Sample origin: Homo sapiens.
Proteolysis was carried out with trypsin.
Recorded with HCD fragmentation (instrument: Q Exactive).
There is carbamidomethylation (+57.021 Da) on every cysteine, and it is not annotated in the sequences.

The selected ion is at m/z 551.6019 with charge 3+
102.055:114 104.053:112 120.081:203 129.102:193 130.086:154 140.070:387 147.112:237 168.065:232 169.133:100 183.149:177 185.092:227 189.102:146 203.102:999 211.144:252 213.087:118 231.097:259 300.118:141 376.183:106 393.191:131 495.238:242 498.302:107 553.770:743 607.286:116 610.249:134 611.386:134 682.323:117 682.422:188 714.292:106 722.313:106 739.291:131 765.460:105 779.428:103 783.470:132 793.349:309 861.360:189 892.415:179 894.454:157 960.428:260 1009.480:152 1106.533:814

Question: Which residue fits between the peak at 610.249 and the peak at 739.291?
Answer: A difference of 129.042 is observed; it matches glutamate (E), residue mass 129.043.

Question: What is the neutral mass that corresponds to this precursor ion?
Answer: Take the m/z, subtract 1.00728, multiply what remains by 3, and you get 1651.784 Da.

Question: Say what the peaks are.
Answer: y1 = 147.112, y1-H2O = 129.102, b6 = 682.422, y1-NH3 = 130.086, y6 = 610.249, b5 = 611.386, b7 = 783.470, y7 = 739.291, immonium E = 102.055, immonium M = 104.053, b4 = 498.302, y4 = 376.183, b7-H2O = 765.460

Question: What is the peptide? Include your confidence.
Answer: DRLLLATMESM[Oxidation]N[Deamidated]GGK - highly likely, 95%

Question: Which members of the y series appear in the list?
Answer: y1, y4, y6 and y7.

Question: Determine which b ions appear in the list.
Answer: b4, b5, b6 and b7.

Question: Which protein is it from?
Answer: Aldehyde dehydrogenase 1A1 (ALDH1A1, P00352), residues 99 to 113.

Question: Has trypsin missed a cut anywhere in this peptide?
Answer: The peptide has 1, after R2.